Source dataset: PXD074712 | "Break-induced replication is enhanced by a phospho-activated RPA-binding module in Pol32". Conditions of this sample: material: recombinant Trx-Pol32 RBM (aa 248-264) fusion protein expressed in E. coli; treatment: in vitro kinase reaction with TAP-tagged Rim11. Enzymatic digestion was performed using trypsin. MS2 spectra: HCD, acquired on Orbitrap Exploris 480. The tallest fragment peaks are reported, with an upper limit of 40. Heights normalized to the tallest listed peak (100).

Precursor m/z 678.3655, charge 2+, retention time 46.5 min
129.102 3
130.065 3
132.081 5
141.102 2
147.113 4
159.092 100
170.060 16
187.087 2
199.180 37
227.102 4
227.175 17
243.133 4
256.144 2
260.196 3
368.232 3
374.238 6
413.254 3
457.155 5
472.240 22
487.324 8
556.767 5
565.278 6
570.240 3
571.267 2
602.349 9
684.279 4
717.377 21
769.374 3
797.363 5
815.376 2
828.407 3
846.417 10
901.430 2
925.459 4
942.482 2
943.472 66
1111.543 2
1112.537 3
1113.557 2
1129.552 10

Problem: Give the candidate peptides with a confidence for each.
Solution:
  IIWPEN(deam)DINLK (0.99)

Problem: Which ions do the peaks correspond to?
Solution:
- y1-H2O, 129.102
- y1, 147.113
- imm. W, 159.092
- a2, 199.180
- PE internal, 227.102
- b2, 227.175
- y2, 260.196
- y3, 374.238
- b3, 413.254
- PEN(deam)D internal, 457.155
- y8(2+), 472.240
- y4, 487.324
- y9-NH3(2+), 556.767
- y9(2+), 565.278
- PEN(deam)DI internal, 570.240
- y5, 602.349
- PEN(deam)DIN internal, 684.279
- y6, 717.377
- y7-H2O, 828.407
- y7, 846.417
- y8-H2O, 925.459
- y8, 943.472
- y9-H2O, 1111.543
- y9, 1129.552

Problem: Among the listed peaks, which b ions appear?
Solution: b2 and b3.

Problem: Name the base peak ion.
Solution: The peak at m/z 159.092 is assigned to imm. W, which represents the immonium ion of tryptophan.